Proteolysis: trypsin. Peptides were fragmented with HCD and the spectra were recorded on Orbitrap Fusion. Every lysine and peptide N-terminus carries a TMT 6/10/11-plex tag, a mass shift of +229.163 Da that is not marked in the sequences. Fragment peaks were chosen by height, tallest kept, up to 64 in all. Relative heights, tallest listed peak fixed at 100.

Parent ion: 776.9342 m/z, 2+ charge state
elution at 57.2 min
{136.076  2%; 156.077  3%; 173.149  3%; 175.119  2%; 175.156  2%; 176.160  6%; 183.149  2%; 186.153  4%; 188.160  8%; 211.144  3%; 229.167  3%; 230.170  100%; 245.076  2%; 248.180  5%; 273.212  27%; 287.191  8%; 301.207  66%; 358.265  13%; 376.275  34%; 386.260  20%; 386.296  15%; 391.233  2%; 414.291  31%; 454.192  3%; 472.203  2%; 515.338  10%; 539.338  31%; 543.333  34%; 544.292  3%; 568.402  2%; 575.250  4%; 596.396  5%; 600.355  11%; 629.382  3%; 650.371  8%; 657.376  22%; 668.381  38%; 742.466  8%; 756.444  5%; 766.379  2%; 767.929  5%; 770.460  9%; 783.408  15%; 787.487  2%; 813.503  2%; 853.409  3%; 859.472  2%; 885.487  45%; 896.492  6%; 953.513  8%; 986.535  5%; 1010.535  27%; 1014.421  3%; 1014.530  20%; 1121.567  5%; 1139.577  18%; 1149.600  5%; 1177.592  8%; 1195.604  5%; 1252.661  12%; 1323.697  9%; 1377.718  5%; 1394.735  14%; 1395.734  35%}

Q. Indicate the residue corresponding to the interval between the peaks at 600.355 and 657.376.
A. They sit 57.021 apart, and that matches glycine (G) (residue mass 57.021).

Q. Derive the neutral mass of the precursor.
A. 1551.854 Da = 2 × (m/z − 1.00728).

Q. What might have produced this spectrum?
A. AIEGGLDEYK 99%

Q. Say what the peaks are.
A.
  230.170 tag ion
  301.207 b1
  885.487 b7
  668.381 y3
  376.275 y1
  543.333 b3
  414.291 b2
  539.338 y2
  1010.535 y7
  273.212 a1
  657.376 b5
  1014.530 b8
  1139.577 y8
  386.296 a2
  783.408 y4
  358.265 y1-H2O
  1252.661 y9
  600.355 b4
  515.338 a3
  770.460 b6
  953.513 y6
  742.466 a6
  650.371 y3-H2O
  1177.592 b9
  896.492 y5
  1121.567 y8-H2O
  986.535 a8
  1149.600 a9
  767.929 precursor-H2O++
  629.382 a5
  136.076 Y immonium
  766.379 y4-NH3
  245.076 DE internal

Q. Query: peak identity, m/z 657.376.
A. The peak at m/z 657.376 comes from b5, that is, the first 5 residues (AIEGG), charge 1+.

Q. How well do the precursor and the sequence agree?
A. Theoretical m/z = 776.9348, thus error = -0.8 ppm.

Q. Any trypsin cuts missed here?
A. No site was missed.

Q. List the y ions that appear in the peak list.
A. y1, y2, y3, y4, y5, y6, y7, y8 and y9.